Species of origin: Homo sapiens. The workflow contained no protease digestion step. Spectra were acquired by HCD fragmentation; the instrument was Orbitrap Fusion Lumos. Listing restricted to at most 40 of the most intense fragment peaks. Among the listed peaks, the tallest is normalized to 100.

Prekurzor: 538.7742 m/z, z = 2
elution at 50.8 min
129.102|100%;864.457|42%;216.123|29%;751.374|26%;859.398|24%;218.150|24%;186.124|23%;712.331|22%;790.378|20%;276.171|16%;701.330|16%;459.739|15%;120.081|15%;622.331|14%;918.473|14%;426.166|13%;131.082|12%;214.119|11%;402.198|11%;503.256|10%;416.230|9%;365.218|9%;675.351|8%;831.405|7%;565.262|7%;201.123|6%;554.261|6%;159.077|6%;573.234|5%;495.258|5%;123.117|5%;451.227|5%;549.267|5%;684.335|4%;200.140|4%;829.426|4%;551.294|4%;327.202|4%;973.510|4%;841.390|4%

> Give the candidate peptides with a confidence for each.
{"SAKDYFFKA": "high"}

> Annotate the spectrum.
- b7, 859.40
- y2, 218.15
- b6, 712.33
- y6, 790.38
- y7++, 459.74
- imm(F), 120.08
- y7, 918.47
- int DYF, 426.17
- a2, 131.08
- b4, 402.20
- y3, 365.22
- y5, 675.35
- a7, 831.41
- b5, 565.26
- y2-NH3, 201.12
- int KDYF, 554.26
- b2, 159.08
- int DYFF, 573.23
- y8++, 495.26
- y7-NH3++, 451.23
- a6, 684.34
- y2-H2O, 200.14
- b7-H2O, 841.39
Probably co-isolated: NVIEAVYNR (2+), giving b2 214.12, b3 327.20, y4 551.29, y5 622.33, y6 751.37, y7 864.46